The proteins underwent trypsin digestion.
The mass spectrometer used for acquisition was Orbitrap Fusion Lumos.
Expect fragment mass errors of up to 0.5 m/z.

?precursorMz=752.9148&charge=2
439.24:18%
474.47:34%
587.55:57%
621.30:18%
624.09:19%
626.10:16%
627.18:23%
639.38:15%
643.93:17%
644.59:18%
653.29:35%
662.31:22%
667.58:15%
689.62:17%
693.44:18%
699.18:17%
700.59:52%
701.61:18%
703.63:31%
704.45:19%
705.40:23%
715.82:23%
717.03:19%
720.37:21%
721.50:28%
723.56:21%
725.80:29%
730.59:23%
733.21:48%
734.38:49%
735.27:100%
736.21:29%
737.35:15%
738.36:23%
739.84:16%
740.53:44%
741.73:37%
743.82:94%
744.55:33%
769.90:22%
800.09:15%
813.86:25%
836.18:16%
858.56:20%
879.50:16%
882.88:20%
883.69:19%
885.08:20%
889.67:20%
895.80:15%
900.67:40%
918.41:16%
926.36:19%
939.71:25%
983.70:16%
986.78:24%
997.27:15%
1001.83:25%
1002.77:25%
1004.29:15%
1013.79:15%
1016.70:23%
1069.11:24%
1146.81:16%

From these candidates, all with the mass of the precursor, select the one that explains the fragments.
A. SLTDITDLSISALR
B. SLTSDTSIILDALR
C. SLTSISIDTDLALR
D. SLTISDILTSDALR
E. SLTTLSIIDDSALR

Option B.

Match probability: 99%
Ions assigned: y4 474.47 | y5 587.55 | y12^2+ 653.29 | y6 700.59 | y6 M+1 701.61 | p-H2O^2+ 743.82 | y8 900.67 | y9 1001.83 | b10-H2O 1013.79 | b11 1146.81